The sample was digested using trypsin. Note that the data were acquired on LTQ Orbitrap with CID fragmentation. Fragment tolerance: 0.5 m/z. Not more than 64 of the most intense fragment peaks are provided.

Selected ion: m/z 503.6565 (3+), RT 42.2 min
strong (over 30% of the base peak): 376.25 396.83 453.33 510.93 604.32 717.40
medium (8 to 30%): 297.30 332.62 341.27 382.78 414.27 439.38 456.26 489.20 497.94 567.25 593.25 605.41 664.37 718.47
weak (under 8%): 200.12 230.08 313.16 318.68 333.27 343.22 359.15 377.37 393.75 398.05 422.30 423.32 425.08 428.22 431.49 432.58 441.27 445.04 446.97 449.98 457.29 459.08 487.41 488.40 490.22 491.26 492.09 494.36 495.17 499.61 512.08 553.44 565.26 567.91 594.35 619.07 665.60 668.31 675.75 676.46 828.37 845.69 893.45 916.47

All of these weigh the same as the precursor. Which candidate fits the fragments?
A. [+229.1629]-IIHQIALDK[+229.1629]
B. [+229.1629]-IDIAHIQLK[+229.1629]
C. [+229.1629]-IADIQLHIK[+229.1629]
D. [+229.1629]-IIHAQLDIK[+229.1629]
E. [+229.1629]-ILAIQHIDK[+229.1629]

Answer: D
Matched b and y ions: 12 for A, 6 for B, 7 for C, 19 for D and 8 for E.

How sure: firm, 99%
Marked peaks:
- b3^2, 297.30
- b4^2, 332.62
- y1, 376.25
- y1 isotope, 377.37
- b5^2, 396.83
- y5-18^2, 414.27
- y5^2, 423.32
- b6^2, 453.33
- b2, 456.26
- b2 isotope, 457.29
- y2, 489.20
- y2 isotope, 490.22
- parent-18^3, 497.94
- b7^2, 510.93
- a3, 565.26
- b8^2, 567.25
- b3, 593.25
- b3 isotope, 594.35
- y3, 604.32
- y3 isotope, 605.41
- b4, 664.37
- y4, 717.40
- y4 isotope, 718.47
- y6, 916.47